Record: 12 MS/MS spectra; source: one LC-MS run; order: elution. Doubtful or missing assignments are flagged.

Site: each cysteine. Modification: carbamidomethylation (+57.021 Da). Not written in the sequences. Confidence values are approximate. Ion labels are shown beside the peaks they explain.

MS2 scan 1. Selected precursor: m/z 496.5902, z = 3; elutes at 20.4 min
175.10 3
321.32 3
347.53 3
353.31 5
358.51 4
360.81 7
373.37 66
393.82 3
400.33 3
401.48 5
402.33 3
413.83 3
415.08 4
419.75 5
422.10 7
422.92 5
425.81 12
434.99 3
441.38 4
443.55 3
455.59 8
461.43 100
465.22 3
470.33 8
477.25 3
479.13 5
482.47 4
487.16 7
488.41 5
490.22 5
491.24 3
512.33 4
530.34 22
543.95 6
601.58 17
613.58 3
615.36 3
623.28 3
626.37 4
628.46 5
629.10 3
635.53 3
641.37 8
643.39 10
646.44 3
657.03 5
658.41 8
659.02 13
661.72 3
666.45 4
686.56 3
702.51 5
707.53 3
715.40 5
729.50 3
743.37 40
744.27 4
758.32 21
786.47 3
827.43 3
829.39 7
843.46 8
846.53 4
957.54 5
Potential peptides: unassigned

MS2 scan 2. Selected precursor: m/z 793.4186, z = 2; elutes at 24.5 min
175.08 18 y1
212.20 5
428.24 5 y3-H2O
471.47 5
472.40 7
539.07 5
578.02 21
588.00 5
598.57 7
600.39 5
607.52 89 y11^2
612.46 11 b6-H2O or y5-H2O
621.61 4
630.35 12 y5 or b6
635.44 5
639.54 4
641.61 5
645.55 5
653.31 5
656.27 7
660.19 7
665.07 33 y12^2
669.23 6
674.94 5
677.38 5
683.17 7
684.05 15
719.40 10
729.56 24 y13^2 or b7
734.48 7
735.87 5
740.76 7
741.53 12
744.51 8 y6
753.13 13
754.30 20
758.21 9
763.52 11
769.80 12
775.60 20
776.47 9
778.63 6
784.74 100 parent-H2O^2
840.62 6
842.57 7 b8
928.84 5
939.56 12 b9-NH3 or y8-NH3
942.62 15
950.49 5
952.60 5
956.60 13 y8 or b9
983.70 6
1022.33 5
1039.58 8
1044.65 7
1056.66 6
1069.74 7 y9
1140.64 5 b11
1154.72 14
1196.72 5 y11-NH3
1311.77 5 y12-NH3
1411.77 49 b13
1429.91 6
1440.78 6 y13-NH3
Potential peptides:
- KEDGSLVLNPSRDR [95%]
Order taken from the database: K1-E2, G4-S5, L6-L8, N9-S11, R12-D13

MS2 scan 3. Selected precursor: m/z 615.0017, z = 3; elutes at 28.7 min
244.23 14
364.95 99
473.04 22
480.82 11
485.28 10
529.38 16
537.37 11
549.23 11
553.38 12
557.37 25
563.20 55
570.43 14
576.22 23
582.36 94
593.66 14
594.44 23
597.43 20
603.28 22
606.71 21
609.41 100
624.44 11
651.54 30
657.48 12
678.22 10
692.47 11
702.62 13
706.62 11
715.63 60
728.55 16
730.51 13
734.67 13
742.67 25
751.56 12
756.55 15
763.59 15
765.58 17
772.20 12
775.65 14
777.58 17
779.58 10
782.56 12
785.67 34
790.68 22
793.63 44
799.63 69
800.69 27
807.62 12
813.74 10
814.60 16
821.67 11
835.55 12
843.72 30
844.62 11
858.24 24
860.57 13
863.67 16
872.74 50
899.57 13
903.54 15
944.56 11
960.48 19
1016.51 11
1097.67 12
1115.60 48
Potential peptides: no reliable match

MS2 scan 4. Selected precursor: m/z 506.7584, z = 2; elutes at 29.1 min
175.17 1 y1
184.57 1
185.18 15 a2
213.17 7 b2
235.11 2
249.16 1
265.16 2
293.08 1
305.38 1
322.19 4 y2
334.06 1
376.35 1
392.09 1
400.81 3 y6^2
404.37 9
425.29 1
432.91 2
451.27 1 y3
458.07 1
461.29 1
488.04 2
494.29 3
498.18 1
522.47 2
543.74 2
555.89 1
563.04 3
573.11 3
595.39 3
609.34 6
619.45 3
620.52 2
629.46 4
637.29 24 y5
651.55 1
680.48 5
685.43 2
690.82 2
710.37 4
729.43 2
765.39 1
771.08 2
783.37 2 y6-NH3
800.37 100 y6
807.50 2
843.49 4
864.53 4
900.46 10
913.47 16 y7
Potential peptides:
- VLYEGEFR [90%]
Order taken from the database: E4-G5

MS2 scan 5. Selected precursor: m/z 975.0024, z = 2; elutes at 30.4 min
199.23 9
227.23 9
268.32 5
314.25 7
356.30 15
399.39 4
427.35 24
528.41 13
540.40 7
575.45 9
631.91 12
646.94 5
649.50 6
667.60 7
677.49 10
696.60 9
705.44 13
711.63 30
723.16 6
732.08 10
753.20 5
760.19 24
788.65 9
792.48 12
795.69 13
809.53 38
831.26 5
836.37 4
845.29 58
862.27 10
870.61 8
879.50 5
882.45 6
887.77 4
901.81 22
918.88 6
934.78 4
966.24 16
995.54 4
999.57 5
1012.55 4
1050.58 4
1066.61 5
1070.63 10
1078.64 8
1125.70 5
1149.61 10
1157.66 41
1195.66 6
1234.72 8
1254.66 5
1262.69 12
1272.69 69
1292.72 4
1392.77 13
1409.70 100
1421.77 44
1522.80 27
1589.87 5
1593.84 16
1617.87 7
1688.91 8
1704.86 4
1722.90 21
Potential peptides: no confident match

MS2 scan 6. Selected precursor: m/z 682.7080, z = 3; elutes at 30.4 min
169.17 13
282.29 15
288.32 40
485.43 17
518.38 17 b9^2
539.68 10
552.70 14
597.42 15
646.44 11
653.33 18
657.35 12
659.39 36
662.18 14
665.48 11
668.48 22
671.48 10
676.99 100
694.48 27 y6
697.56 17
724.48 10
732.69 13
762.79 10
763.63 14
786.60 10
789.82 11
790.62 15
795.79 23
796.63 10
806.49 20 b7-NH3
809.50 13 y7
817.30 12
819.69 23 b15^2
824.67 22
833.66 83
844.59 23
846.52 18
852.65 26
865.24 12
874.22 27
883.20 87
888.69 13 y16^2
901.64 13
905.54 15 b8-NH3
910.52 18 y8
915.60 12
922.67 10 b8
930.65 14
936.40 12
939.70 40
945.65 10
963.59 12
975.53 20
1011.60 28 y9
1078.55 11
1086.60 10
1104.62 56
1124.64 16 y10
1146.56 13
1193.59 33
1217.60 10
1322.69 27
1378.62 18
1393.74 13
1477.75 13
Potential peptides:
- NRDRPAIVITTDTALYAR [98%]
Order taken from the database: N1-R2, D3-V8, T13-L15, Y16-R18

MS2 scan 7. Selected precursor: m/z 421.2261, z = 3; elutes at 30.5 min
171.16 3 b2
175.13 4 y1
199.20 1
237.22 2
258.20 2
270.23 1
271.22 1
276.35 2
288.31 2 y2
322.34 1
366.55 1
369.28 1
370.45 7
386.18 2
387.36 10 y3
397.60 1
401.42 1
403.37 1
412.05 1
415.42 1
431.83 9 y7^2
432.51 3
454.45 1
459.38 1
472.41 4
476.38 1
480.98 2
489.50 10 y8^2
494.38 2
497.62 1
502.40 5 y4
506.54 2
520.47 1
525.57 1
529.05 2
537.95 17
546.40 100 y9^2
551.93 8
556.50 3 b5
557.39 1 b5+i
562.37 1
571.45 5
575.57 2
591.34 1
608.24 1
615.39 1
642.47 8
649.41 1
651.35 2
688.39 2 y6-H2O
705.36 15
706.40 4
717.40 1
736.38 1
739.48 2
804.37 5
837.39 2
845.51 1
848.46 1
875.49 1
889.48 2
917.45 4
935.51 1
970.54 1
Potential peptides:
- GLNDRGFDVLR [99%]
Order taken from the database: G1-L2, G6-F7

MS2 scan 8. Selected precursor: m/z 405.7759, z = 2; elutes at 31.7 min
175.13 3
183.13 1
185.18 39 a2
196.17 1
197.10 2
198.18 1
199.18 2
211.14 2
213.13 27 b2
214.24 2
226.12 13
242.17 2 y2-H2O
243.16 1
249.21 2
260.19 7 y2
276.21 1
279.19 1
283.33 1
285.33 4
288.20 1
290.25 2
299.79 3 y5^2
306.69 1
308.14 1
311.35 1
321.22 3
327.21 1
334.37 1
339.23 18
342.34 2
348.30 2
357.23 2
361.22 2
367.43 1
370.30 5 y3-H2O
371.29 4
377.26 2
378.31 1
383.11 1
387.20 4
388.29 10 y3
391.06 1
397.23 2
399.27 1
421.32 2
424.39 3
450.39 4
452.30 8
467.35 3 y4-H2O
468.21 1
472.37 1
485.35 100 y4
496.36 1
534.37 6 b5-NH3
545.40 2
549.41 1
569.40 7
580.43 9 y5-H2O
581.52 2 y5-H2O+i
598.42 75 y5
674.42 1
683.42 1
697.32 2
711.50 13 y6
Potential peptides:
- VIIPQLK [90%]
Order taken from the database: L6-K7

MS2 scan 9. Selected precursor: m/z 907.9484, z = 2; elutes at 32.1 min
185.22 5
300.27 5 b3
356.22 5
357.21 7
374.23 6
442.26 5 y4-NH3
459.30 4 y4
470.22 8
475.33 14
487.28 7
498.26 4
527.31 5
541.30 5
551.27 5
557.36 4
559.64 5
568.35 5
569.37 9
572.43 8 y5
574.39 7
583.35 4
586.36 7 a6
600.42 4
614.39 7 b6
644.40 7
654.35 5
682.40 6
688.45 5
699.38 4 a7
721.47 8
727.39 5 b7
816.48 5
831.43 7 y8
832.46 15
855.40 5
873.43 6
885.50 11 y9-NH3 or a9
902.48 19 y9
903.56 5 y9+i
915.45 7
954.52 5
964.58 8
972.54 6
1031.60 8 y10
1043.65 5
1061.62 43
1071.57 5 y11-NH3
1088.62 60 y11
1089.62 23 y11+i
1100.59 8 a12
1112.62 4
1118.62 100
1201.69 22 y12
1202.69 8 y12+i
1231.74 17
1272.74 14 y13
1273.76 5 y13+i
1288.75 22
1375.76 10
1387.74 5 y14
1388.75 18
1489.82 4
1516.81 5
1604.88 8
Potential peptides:
- AEVQDAIGEAGSDLNAVR [99%]
Order taken from the database: A1-V3, G11-D13, N15-R18

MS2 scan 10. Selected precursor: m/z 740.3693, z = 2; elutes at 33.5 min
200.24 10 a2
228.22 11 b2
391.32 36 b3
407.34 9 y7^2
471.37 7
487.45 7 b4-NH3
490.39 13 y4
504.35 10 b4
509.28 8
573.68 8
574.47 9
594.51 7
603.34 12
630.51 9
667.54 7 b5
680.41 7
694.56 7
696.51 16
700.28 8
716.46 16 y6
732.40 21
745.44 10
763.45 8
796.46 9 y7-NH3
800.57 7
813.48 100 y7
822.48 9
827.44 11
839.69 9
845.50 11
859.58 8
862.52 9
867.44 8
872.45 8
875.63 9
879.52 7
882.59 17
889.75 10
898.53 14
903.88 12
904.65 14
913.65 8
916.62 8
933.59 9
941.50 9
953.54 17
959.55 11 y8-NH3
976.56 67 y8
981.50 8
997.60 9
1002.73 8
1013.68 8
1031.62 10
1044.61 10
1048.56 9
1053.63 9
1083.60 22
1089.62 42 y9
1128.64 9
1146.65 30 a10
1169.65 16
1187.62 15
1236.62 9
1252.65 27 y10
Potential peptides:
- NLYIYPPEPSMR [90%]
Order taken from the database: N1-L2, P7-E8, P9-R12

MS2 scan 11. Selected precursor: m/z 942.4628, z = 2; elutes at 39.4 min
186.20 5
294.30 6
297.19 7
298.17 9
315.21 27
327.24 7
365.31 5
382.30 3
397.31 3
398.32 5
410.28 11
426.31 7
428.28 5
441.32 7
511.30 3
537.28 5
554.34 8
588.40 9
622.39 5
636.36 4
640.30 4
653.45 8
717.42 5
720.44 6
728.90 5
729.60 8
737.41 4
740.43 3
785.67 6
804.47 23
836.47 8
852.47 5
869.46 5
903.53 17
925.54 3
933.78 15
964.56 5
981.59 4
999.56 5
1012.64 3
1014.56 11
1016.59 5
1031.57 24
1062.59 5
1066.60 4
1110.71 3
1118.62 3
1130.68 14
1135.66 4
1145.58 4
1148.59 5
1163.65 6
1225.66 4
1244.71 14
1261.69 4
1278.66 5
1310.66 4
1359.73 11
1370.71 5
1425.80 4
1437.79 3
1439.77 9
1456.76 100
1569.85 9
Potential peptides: unassigned

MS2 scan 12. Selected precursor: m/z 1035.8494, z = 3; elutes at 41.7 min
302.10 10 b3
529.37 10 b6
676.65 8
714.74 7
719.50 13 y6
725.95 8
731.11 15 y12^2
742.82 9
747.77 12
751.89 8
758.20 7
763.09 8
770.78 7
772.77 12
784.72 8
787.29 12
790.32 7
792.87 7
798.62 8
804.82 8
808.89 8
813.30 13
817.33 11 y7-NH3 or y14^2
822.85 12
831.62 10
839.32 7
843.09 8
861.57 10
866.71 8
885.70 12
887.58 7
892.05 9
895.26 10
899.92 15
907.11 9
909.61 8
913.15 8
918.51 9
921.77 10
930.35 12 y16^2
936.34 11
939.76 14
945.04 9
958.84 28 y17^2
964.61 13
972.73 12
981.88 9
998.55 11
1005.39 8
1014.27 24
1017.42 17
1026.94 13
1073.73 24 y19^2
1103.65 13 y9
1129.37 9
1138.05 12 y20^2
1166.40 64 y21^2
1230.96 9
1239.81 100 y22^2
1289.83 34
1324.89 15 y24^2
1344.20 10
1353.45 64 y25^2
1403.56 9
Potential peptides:
- SDVVGAVFGQTEGLLGDELDLRDLQESSR [99%]
Order taken from the database: S1-V3, T11-E12, L14-D17, E18-D20, L21-D23, L24-R29

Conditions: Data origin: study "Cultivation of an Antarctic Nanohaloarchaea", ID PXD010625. Experimental condition: run type: fraction series; organism: Candidatus Nanohaloarchaeum antarcticus with Halorubrum lacusprofundi (enrichment co-culture); material: cells (whole cell protein extract); extract: SDS-PAGE gel slice, in-gel trypsin digest; fraction: gel slice 52-95 kDa. Digestion was done with trypsin. The data come from Orbitrap Fusion Lumos. Fragments were measured at unit resolution, so match them within 0.5 m/z.